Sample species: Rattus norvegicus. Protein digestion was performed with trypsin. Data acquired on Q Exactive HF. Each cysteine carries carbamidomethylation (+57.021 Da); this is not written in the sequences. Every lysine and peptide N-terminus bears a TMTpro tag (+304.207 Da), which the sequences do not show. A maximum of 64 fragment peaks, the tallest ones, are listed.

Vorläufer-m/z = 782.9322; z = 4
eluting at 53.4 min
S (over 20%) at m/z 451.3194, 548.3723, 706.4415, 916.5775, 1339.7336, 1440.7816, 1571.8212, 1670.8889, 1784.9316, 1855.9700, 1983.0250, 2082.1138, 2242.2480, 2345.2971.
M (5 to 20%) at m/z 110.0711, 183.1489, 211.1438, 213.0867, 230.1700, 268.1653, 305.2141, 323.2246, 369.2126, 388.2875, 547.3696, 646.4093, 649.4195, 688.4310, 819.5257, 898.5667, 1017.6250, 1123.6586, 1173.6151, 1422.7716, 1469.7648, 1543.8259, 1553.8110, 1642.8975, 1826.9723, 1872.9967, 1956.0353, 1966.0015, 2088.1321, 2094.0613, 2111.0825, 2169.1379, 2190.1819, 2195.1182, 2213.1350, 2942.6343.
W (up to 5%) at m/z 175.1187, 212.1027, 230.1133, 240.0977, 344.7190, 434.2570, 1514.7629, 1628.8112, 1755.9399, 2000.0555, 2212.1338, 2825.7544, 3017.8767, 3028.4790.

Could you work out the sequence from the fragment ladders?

Precursor m/z 782.9322 at 4+ works out to 3127.700 Da neutral mass.

From the C-terminus, the y series, with water plus one proton (19.018) as its origin:
y1 451.3194: +432.3016 = K(+304.21)
y2 548.3723: +97.0529 = P
y3 649.4195: +101.0472 = T
y4 706.4415: +57.0220 = G
y5 819.5257: +113.0842 = L/I
y6 916.5775: +97.0518 = P
y7 1017.6250: +101.0475 = T
Going from the last y ion to the whole peptide (MH+): 2111.08 = a stretch of undetermined residues

b series, read from the N-terminus, beginning at a proton (1.007):
b1 434.2570: +433.2497 = E with the terminal +304.21
b ion 1123.6586: +689.4016 = a stretch of undetermined residues
b ion 1339.7336: +216.0750 = possibly D + T, or E + S (order not shown)
b ion 1440.7816: +101.0480 = T
b ion 1571.8212: +131.0396 = M
b ion 1670.8889: +99.0677 = V
b ion 1784.9316: +114.0427 = N
b ion 1855.9700: +71.0384 = A
b ion 2213.1350: +357.1650 = a stretch of undetermined residues

b 1855.9700 plus y 1017.6250 differs from the neutral mass plus two protons by 256.12 = perhaps Q + Q

Together the steps give E[689.4016 Da][216.0750 Da]TMVNA[256.12 Da]TPLGTPK, with each open stretch written as its mass. Leu and Ile weigh the same, so both are written L.

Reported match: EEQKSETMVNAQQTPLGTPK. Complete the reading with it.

689.4016: EQK[TMTpro], 689.403 by calculation
216.0750: SE, 216.075 by calculation
256.12: QQ, 256.117 by calculation
Whole peptide: calculated 3127.700 Da, measured 3127.700.

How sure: very strong
Ions assigned: 548.3723 = y_2, 1571.8212 = b_8, 1855.9700 = b_11, 1784.9316 = b_10, 1670.8889 = b_9, 1440.7816 = b_7, 916.5775 = y_6, 1339.7336 = b_6, 451.3194 = y_1, 706.4415 = y_4, 1422.7716 = b_7-H2O, 898.5667 = y_6-H2O, 1123.6586 = b_4, 183.1489 = internal PL-CO, 1553.8110 = b_8-H2O, 2195.1182 = b_14-H2O, 1543.8259 = a_8, 688.4310 = y_4-H2O, 305.2141 = cleaved tag, 649.4195 = y_3, 1966.0015 = b_12-H2O, 369.2126 = internal TPLG, 1642.8975 = a_9, 819.5257 = y_5, 2213.1350 = b_14, 211.1438 = internal PL, 2094.0613 = b_13-H2O, 1017.6250 = y_7, 268.1653 = internal PLG, 344.7190 = y_4-H2O²⁺, 230.1133 = internal QT, 212.1027 = internal QT-H2O, 434.2570 = b_1